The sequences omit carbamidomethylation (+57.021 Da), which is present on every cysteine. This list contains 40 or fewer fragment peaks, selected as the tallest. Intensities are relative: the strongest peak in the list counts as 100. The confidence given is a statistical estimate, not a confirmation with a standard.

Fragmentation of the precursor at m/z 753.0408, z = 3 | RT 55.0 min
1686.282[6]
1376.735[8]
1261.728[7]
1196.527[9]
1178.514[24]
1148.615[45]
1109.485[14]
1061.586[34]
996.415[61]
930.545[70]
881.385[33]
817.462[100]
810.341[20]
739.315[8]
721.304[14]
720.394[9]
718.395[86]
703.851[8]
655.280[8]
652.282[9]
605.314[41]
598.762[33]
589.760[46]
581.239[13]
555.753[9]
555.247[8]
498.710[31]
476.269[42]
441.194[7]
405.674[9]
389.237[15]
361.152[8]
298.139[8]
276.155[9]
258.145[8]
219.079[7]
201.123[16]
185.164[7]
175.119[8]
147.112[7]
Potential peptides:
#1 SHGQQNSAADLSMLVLESLEK (prob. 0.99)
PTMs: none
Molecular formula: C94H157N27O35S
Backbone bonds with an ion: 15 of 20
Protein match: Golgi to ER traffic protein 4 homolog (GET4, Q7L5D6)
Position in protein: 75-95
Observed mass: 2256.101 Da
Order not shown by the fragments: S1-N6
Annotated peaks:
1686.282[6] <unassigned>
1376.735[8] <y_12>
1261.728[7] <unassigned>
1196.527[9] <b_12>
1178.514[24] <b_12-18>
1148.615[45] <y_10>
1109.485[14] <b_11>
1061.586[34] <y_9>
996.415[61] <b_10>
930.545[70] <y_8>
881.385[33] <b_9>
817.462[100] <y_7>
810.341[20] <b_8>
739.315[8] <b_7>
721.304[14] <b_7-18>
720.394[9] <unassigned>
718.395[86] <y_6>
703.851[8] <unassigned>
655.280[8] <b_13-18^2>
652.282[9] <b_6>
605.314[41] <y_5>
598.762[33] <b_12^2>
589.760[46] <b_12-18^2>
581.239[13] <unassigned>
555.753[9] <b_11^2 M+1>
555.247[8] <b_11^2>
498.710[31] <b_10^2>
476.269[42] <y_4>
441.194[7] <b_9^2>
405.674[9] <b_8^2>
389.237[15] <y_3>
361.152[8] <b_7-18^2>
298.139[8] <unassigned>
276.155[9] <y_2>
258.145[8] <y_2-18>
219.079[7] <internal-SM>
201.123[16] <internal-LS>
185.164[7] <unassigned>
175.119[8] <unassigned>
147.112[7] <y_1>

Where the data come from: Sample from Homo sapiens. The peptide ions were fragmented by HCD.